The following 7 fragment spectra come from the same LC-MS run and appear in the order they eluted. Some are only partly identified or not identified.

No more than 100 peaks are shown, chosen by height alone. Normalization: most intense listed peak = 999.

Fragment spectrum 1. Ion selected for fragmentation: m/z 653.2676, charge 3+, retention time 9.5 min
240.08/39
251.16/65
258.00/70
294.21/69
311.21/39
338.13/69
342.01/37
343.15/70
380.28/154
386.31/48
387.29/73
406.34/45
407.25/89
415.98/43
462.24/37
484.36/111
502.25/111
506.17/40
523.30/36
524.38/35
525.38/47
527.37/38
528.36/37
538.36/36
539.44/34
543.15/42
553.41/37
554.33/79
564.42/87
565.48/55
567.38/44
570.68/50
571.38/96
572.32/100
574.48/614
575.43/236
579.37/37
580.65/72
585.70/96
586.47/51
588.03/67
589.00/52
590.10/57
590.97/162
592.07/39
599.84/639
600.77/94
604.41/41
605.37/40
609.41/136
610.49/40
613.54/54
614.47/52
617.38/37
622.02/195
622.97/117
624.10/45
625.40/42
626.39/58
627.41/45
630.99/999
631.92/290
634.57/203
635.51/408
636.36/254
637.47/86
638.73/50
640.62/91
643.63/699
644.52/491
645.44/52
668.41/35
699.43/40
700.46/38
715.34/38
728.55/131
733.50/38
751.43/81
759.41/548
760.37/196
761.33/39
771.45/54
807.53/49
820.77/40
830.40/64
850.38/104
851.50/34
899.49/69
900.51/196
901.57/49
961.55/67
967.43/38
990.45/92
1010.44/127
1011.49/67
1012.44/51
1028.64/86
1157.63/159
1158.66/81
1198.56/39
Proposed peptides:
- RETC[Carbamidomethyl]M[Oxidation]LC[Carbamidomethyl]C[Carbamidomethyl]APC[Carbamidomethyl]PSGGGK selected as M+1 - secure, 99%
Source protein: RanBP2-type domain-containing protein (36E18.35, Q586P0)
Location: 199-215
Peak labels:
- 502.25: y6
- 759.41: y8
- 380.28: y8^2
- 830.40: y9
- 990.45: y10
- 967.43: b7
- 564.42: b8^2
- 1198.56: b9
- 599.84: b9^2
- 728.55: b11^2
- 590.97: b9-H2O^2
- 484.36: b7^2 or y6-H2O
- 760.37: y8 M+1

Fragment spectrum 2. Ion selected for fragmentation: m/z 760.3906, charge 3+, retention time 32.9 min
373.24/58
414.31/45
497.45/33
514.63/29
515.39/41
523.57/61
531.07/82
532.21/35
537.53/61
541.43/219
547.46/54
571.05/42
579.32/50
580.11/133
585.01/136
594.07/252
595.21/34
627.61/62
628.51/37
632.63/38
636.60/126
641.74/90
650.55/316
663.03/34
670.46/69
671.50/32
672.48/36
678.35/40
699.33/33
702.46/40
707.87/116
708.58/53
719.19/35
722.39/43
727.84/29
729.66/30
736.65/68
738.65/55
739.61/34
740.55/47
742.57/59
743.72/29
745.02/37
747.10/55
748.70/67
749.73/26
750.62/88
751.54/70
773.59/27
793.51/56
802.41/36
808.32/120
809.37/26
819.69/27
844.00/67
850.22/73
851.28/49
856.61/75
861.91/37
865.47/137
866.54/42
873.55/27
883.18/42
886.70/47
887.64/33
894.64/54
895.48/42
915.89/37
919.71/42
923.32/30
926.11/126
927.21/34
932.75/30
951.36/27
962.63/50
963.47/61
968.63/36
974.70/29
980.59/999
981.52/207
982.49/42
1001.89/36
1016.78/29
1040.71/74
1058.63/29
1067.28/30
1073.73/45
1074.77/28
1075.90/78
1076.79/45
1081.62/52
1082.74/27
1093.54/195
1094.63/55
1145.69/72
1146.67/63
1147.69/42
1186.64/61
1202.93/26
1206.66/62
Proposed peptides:
- KATITKDDTVLLN[Deamidated]GGGDVAMMK - secure, 98%
Source protein: Chaperonin HSP60, mitochondrial (HSP60, Q37683)
Location: 332-353
Peak labels:
- 579.32: y5
- 808.32: y8
- 865.47: y9
- 980.59: y10
- 1093.54: y11
- 1206.66: y12
- 414.31: b4
- 515.39: b5
- 873.55: b8
- 974.70: b9
- 1073.73: b10
- 1186.64: b11
- 594.07: b11^2
- 650.55: b12^2
- 707.87: b13^2
- 585.01: b11-H2O^2
- 809.37: y8 M+1
- 866.54: y9 M+1
- 981.52: y10 M+1
- 1074.77: b10 M+1
- 1094.63: y11 M+1

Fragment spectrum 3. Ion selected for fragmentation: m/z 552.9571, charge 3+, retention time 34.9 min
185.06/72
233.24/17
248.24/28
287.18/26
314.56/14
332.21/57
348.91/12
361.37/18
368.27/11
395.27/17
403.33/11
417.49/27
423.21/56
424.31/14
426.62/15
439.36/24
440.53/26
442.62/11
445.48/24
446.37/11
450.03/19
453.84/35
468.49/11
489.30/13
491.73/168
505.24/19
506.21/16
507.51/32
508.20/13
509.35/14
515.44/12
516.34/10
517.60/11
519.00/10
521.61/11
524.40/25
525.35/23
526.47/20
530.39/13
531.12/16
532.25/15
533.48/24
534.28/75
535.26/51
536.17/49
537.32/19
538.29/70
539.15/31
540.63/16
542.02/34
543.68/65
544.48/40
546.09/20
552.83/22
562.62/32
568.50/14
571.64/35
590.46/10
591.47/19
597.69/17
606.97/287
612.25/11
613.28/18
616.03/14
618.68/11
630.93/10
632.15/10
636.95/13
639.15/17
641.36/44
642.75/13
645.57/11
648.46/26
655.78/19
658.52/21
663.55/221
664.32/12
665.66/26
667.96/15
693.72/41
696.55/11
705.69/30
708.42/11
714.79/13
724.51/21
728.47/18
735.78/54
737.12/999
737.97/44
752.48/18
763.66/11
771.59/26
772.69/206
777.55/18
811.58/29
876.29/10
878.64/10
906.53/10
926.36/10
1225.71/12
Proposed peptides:
- IAFIAQHVEN[Deamidated]GLDTK - probable, 90%
Source protein: Uncharacterized protein (Tb07.28B13.550, Q57WG6)
Location: 316-330
Peak labels:
- 248.24: y2
- 533.48: y5
- 507.51: y9^2
- 606.97: y11^2
- 663.55: y12^2
- 737.12: y13^2
- 491.73: y13^3
- 772.69: y14^2
- 185.06: b2
- 332.21: b3
- 445.48: b4

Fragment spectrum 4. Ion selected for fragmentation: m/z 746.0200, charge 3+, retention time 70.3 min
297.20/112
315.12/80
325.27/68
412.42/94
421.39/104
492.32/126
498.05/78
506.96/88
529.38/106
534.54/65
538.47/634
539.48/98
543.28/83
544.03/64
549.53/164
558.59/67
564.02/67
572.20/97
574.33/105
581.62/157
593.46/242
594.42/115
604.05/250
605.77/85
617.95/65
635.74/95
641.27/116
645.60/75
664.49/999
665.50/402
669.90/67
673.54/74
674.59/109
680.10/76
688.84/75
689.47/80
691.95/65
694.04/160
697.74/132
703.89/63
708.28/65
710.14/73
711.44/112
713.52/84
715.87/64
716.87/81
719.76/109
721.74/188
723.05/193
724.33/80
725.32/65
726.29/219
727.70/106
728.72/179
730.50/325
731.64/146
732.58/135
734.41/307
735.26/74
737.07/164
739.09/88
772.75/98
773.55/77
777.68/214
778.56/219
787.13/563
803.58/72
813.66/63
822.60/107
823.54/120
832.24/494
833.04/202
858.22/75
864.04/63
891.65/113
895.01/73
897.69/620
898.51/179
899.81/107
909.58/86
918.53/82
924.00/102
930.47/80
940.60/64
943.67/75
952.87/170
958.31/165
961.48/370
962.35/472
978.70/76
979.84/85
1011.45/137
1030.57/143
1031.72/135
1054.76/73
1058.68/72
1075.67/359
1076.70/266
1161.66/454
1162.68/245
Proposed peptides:
- GASVQMGETFMPSNIATAVFR, carrying a sodium ion in place of a proton (+21.982 Da) at an undetermined site - probable, 90%
Source protein: Superoxide dismutase, putative (Tb06.4F7.290, Q586A1)
Location: 16-36
Peak labels:
- 421.39: y3
- 492.32: y4
- 593.46: y5
- 664.49: y6
- 777.68: y7
- 891.65: y8
- 978.70: y9
- 1075.67: y10
- 538.47: y10^2
- 604.05: y11^2
- 803.58: y14^2
- 832.24: y15^2
- 897.69: y16^2
- 961.48: y17^2
- 1054.76: y19^2
- 574.33: b6
- 1030.57: b10
- 1161.66: b11
- 581.62: b11^2
- 673.54: b13^2
- 730.50: b14^2
- 787.13: b15^2
- 822.60: b16^2
- 958.31: b19^2
- 1058.68: y10-NH3
- 506.96: b10-H2O^2
- 864.04: b17-H2O^2
- 594.42: y5 M+1
- 665.50: y6 M+1
- 1076.70: y10 M+1
- 1162.68: b11 M+1

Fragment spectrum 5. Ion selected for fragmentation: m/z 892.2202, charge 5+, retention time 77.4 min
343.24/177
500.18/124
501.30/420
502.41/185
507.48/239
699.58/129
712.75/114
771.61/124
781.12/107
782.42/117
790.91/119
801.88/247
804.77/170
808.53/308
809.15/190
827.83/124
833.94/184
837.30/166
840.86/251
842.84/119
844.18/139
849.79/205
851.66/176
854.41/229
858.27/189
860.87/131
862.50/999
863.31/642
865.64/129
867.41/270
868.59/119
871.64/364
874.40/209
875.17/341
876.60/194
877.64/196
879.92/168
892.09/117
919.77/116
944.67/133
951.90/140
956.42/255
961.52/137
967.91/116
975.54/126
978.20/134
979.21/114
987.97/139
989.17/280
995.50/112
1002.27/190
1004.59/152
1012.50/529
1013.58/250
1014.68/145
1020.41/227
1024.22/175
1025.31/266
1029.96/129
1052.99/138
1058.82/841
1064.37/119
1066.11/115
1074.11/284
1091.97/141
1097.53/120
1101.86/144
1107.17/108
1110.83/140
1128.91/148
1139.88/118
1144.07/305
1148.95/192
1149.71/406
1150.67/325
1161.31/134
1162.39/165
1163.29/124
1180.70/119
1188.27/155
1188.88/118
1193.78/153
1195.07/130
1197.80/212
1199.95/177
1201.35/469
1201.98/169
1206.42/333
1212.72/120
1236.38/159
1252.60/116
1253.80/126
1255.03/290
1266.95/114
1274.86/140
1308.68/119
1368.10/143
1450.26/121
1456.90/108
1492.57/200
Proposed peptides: no reliable match

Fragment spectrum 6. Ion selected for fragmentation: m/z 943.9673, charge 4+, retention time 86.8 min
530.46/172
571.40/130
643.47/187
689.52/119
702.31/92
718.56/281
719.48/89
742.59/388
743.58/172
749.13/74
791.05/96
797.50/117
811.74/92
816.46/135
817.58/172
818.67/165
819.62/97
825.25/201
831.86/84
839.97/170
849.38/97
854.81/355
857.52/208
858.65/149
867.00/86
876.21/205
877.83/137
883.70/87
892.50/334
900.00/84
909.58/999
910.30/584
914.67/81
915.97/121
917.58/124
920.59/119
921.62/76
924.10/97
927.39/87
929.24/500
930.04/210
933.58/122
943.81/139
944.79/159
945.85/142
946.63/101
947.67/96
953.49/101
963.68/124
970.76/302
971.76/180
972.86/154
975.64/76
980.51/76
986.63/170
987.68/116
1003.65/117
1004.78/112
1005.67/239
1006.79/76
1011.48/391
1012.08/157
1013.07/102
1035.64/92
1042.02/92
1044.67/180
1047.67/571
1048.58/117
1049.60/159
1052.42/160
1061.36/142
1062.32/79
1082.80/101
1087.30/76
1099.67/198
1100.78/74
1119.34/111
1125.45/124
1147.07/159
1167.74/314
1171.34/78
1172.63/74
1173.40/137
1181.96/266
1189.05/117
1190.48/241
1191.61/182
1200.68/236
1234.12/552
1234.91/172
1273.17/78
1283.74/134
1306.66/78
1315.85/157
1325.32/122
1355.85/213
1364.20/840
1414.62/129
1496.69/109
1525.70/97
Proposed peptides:
- RPVFAFVETPYSEEEQLEAQTALELDVLQQVR with a potassium ion in place of a proton (+37.956 Da) (unlocalised) - probable, 90%
Source protein: Treble clef zinc finger domain-containing protein (TB927.1.1730, Q4GZ46)
Location: 222-253
Peak labels:
- 530.46: y4
- 643.47: y5
- 742.59: y6
- 857.52: y7
- 970.76: y8
- 1099.67: y9
- 1283.74: y11
- 876.21: y15^2
- 1061.36: y18^2
- 571.40: b5
- 718.56: b6
- 817.58: b7
- 1047.67: b9
- 1012.08: b17^2
- 719.48: b6 M+1
- 743.58: y6 M+1
- 971.76: y8 M+1
- 1048.58: b9 M+1
- 1100.78: y9 M+1

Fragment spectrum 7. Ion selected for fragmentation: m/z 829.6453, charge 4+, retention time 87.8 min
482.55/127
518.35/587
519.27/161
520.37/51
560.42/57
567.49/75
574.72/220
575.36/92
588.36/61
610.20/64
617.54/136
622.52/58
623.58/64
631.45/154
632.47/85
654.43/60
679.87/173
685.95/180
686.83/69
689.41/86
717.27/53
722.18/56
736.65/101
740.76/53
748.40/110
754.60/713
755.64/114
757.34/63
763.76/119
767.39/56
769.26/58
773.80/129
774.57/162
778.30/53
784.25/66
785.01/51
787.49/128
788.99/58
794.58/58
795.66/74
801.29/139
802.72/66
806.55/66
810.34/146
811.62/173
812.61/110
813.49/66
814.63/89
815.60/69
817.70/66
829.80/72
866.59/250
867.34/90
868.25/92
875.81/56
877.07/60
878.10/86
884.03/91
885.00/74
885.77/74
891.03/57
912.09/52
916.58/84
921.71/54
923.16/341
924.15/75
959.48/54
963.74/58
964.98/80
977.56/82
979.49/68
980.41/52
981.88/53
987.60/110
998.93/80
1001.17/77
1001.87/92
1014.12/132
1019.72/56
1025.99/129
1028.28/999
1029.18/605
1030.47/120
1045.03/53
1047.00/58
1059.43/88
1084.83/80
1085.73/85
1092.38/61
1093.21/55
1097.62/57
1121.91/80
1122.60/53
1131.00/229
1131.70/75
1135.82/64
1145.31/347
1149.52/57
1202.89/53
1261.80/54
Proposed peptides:
- NYFELTNDIIPIIANPWSELNEEAC[Carbamidomethyl]RR, carrying a potassium ion in place of a proton (+37.956 Da) at an undetermined site - uncertain, 40%
- something else - uncertain, 60%
Peak labels:
- 866.59: y14^2
- 923.16: y15^2
- 979.49: y16^2
- 1028.28: y17^2
- 685.95: y17^3
- 884.03: y22^3
- 518.35: b8^2
- 1030.47: y8-NH3

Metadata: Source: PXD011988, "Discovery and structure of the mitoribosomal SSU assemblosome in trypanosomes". The sample was obtained from Trypanosoma brucei brucei TREU927. Affinity-purified small subunit assembly intermediate of the Trypanosoma brucei mitochondrial ribosome was analysed by LC-MS/MS to inventory mitoribosomal proteins and maturation factors. The inventory supported a cryo-EM structure. No comparison groups are designed. Protease for the digest: trypsin. Acquisition was done on LTQ Orbitrap Elite. Fragment tolerance: 0.5 m/z.